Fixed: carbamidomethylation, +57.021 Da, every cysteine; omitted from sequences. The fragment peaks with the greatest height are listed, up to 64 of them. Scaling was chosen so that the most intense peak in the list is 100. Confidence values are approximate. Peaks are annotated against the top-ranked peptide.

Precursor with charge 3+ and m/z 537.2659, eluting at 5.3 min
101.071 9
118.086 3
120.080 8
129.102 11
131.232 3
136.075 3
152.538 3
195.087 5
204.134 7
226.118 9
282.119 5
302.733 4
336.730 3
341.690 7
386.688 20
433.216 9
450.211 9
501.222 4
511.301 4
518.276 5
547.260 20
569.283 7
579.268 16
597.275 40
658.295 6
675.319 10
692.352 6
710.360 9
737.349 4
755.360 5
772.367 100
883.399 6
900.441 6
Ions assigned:
m/z 433.22: y4
m/z 547.26: y5
m/z 675.32: y6
m/z 772.37: y7
m/z 386.69: y7++
m/z 195.09: b2
m/z 282.12: b3
m/z 450.21: b5
m/z 597.28: b6
m/z 710.36: b7
m/z 658.30: y6-NH3
m/z 883.40: y8-NH3
m/z 579.27: b6-H2O
m/z 692.35: b7-H2O
m/z 569.28: a6
m/z 226.12: int(QP)
m/z 101.07: imm(Q)
m/z 120.08: imm(F)
First choice: GHSPAFLQPQNGNSR (prob. 0.99)
Elemental formula: C68H104N24O22 | Calculated mass: 1608.7757 Da | Precursor error: +0.1 ppm | Backbone bonds with an ion: 9 of 14 | Observed mass: 1608.776 Da | Residues whose order the peaks leave open: G1-H2, P4-A5, G12-R15

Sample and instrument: Deep-scale proteomes of cell line models used in SARS-CoV-2 research (Calu-3, Caco-2, ACE2-transfected A549, Vero E6) and proteome changes upon viral infection of Vero E6 cells, reanalysed here. Protein digestion was performed with trypsin. What were the spectra measured on? Orbitrap Fusion Lumos.